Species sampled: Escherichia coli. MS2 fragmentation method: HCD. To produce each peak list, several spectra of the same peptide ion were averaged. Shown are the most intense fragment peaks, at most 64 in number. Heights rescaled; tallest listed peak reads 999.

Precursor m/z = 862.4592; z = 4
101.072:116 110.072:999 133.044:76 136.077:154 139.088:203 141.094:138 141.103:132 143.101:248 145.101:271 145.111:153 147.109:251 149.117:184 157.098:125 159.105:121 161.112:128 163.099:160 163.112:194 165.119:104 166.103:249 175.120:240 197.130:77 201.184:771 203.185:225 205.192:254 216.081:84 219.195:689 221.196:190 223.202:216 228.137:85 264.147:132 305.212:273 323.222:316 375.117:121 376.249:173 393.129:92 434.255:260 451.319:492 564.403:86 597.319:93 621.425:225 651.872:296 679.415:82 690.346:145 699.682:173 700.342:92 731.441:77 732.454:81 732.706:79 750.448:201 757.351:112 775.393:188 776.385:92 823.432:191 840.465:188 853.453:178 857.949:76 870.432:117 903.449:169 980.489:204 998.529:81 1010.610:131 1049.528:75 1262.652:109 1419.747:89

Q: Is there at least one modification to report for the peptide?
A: Yes, this peptide carries an iTRAQ 8-plex tag on the N-terminus, carbamidomethylation on C3, an iTRAQ 8-plex tag on K5, deamidation on N8, carbamidomethylation on C9 and an iTRAQ 8-plex tag on K21.

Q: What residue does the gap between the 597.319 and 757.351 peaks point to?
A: With a residue mass of 160.031, cysteine (C) with carbamidomethylation matches the gap of 160.032.

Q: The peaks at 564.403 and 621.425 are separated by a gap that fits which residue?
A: The observed gap, 57.022, agrees with the residue mass of glycine (G), 57.021.

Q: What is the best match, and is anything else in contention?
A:
1. [iTRAQ8plex]-EYC[Carbamidomethyl]IK[iTRAQ8plex]PMN[Deamidated]C[Carbamidomethyl]PGHVQIFNQGLK[iTRAQ8plex] (high)

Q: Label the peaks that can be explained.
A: immonium Q 101.072, immonium H 110.072, immonium C(cam) 133.044, immonium Y 136.077, whole tag 305.212, b1 434.255, y1 451.319, y2 564.403, b2 597.319, y3 621.425, b5++ 651.872, b12+++ 699.682, y4-NH3 732.454, b13+++ 732.706, b3 757.351, b14+++ 775.393, b8++ 823.432, precursor-H2O++++ 857.949, b4 870.432, b9++ 903.449, b11++ 980.489

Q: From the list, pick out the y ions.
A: y1, y2 and y3.

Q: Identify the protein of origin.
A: Threonine--tRNA ligase (thrS, P0A8M3), residues 326 to 346.

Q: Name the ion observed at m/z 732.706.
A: The peak at m/z 732.706 belongs to b13+++, i.e. the first 13 residues (EYCIKPMNCPGHV), charge 3+.

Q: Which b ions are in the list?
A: b1, b2, b3, b4, b5, b8, b9, b11, b12, b13 and b14.